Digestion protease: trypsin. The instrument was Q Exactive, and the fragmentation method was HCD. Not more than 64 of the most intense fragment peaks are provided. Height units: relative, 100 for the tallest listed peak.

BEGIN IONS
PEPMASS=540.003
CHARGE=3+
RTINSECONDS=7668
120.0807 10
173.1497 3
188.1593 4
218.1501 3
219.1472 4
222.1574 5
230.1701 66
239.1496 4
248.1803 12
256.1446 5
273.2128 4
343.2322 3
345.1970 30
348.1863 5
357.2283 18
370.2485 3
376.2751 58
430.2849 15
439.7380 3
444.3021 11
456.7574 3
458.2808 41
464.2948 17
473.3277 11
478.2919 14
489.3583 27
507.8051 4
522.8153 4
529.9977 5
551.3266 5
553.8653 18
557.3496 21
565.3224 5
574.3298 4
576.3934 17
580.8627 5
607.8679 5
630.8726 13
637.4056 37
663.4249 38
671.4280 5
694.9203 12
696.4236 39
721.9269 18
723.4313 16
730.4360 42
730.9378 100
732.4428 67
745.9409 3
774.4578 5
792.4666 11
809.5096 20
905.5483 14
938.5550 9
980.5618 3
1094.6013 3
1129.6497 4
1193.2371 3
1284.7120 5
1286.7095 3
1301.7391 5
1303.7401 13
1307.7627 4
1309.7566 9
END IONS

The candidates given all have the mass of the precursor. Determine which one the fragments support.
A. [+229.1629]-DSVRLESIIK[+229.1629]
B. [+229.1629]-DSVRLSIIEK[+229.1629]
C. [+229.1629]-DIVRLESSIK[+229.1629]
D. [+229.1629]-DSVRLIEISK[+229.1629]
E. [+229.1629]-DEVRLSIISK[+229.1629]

C; [+229.1629]-DIVRLESSIK[+229.1629].

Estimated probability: 99%
Identified fragments:
| m/z | ion |
|---|---|
| 376.2751 | y1 |
| 489.3583 | y2 |
| 576.3934 | y3 |
| 663.4249 | y4 |
| 792.4666 | y5 |
| 905.5483 | y6 |
| 580.8627 | y8^2 |
| 637.4056 | y9^2 |
| 345.1970 | b1 |
| 458.2808 | b2 |
| 557.3496 | b3 |
| 357.2283 | b4^2 |
| 478.2919 | b6^2 |
| 1129.6497 | b8 |
| 565.3224 | b8^2 |
| 774.4578 | y5-H2O |
| 522.8153 | y7-NH3^2 |
| 696.4236 | b4-NH3 |
| 809.5096 | b5-NH3 |
| 938.5550 | b6-NH3 |
| 430.2849 | a2 |
| 230.1701 | cleaved tag |